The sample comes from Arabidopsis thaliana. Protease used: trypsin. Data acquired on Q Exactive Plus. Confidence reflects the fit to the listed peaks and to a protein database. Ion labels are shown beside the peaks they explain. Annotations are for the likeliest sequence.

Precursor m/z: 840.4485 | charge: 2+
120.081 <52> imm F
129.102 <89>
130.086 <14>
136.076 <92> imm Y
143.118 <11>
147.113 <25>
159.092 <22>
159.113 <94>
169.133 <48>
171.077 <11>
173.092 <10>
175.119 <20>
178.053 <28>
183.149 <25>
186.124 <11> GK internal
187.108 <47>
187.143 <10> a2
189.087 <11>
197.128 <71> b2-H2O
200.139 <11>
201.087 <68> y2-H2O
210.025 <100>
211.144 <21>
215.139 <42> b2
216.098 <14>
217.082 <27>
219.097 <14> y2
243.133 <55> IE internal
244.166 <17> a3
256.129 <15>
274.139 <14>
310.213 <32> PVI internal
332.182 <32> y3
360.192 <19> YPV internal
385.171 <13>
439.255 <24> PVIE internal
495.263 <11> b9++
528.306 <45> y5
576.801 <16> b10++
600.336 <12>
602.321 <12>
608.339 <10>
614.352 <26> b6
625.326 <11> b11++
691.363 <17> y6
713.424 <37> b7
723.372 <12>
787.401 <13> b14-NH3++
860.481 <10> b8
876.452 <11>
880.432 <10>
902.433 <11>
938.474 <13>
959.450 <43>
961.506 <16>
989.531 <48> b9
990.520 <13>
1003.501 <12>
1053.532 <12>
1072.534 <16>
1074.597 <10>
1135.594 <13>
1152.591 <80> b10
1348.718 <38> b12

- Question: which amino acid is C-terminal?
  Alanine [A].

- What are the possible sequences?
  LTGKDVVFEYPVIEA
Assignment confidence: 99%

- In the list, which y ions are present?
  y2, y3, y5 and y6.